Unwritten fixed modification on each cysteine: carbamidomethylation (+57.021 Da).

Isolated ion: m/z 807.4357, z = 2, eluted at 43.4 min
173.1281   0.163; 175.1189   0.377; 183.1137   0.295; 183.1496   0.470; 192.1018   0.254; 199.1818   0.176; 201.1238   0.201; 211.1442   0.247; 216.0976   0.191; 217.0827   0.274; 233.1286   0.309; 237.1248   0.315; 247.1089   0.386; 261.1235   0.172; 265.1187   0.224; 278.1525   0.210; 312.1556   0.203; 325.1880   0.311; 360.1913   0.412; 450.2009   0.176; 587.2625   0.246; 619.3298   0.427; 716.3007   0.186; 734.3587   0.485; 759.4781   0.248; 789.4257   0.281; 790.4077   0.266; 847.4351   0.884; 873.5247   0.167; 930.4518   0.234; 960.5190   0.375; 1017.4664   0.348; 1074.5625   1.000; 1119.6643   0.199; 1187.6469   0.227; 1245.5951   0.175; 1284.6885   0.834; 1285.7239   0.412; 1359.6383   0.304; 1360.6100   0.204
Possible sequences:
  LSEPINIIDALEMR	secure
Modifications: none
Formula: C70H120N18O23S
Monoisotopic mass: 1612.8494 Da
Precursor mass error: +4.6 ppm
Cleavages seen: 8 of 13
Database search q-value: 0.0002
Measured neutral mass: 1612.857 Da
Assigned peaks: 173.13 is a2, 175.12 is y1, 183.11 is b2-H2O, 183.15 is int. PI-CO, 201.12 is b2, 211.14 is int. PI, 217.08 is int. SE, 312.16 is b3-H2O, 325.19 is int. PIN, 619.33 is y5, 847.44 is y7, 960.52 is y8, 1074.56 is y9, 1187.65 is y10, 1284.69 is y11

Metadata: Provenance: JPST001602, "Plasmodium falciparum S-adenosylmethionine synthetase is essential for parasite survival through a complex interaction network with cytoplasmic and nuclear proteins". Experimental condition: organism: Plasmodium falciparum; strain: NF54; extract: streptavidin pull-down of biotinylated proteins; method: nanoLC-MS/MS Orbitrap Exploris 480 DDA positive mode. The digesting enzyme was trypsin. Fragmentation technique: HCD.